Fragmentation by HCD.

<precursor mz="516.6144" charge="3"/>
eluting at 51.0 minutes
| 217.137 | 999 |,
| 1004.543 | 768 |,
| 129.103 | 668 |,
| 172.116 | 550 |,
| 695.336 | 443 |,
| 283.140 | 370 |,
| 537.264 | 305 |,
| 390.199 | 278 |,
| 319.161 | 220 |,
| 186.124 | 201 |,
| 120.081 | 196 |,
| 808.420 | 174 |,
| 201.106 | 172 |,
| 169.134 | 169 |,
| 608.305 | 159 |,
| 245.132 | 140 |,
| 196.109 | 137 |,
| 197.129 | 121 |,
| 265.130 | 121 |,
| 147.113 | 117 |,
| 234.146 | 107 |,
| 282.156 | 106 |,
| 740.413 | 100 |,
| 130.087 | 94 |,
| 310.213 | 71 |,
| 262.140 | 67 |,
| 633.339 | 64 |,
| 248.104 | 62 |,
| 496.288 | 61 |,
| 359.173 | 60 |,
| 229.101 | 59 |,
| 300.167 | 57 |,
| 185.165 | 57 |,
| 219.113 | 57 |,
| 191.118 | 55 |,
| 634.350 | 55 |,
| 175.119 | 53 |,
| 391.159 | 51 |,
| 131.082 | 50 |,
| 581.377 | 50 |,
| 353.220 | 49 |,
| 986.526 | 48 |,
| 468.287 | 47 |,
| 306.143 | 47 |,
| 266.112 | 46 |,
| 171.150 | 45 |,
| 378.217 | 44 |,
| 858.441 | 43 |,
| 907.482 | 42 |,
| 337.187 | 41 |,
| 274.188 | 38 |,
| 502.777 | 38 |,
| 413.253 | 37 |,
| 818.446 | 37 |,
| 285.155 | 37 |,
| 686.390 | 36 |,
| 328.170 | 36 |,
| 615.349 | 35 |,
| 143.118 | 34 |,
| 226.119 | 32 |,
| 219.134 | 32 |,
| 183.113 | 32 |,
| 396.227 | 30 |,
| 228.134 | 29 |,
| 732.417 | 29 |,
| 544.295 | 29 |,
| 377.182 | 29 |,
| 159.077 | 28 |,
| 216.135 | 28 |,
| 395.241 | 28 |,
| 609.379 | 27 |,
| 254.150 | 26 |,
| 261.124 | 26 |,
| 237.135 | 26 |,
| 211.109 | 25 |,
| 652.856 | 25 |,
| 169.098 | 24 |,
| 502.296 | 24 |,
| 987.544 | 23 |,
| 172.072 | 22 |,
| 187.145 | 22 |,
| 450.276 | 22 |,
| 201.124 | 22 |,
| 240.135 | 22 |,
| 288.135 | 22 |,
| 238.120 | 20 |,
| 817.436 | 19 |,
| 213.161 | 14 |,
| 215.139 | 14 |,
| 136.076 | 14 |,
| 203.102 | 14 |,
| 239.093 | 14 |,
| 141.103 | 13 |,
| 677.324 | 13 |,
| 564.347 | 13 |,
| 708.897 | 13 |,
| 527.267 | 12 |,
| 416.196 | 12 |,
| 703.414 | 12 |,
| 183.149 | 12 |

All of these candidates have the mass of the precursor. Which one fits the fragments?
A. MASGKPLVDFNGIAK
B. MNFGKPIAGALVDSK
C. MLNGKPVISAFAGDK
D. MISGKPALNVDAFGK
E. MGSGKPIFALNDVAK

Selected: C, MLNGKPVISAFAGDK.

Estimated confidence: 99%
Fragment matches: y1 +K = 147.11 | y2 +D = 262.14 | y3 +G = 319.16 | y4 +A = 390.20 | y5 +F = 537.26 | y6 +A = 608.31 | y7 +S = 695.34 | y8 +I = 808.42 | y9 +V = 907.48 | y10 +P = 1004.54 | y10 2+ = 502.78 | y14 2+ = 708.90 | b2 +ML = 245.13 | b3 +N = 359.17 | b4 +G = 416.20 | b5 +K = 544.30 | b7 +PV = 740.41 | y1-H2O = 129.10 | y1-NH3 = 130.09 | y7-H2O = 677.32 | y10-H2O = 986.53 | b5-NH3 = 527.27 | a2 = 217.14 | int. SA-CO = 131.08 | int. SA = 159.08 | int. PV-CO = 169.13 | int. NG = 172.07 | int. IS-H2O = 183.11 | int. VI-CO = 185.17 | int. GK = 186.12 | int. AF-CO = 191.12 | int. PV = 197.13 | int. IS = 201.12 | int. VI = 213.16 | int. AF = 219.11 | int. LN = 228.13 | int. LNG = 285.16 | int. SAF-H2O = 288.14 | int. NGK = 300.17 | int. SAF = 306.14 | int. PVI = 310.21 | int. SAFA = 377.18 | int. FAGD = 391.16 | int. LNGK = 413.25 | int. PVISAF = 615.35 | F immonium = 120.08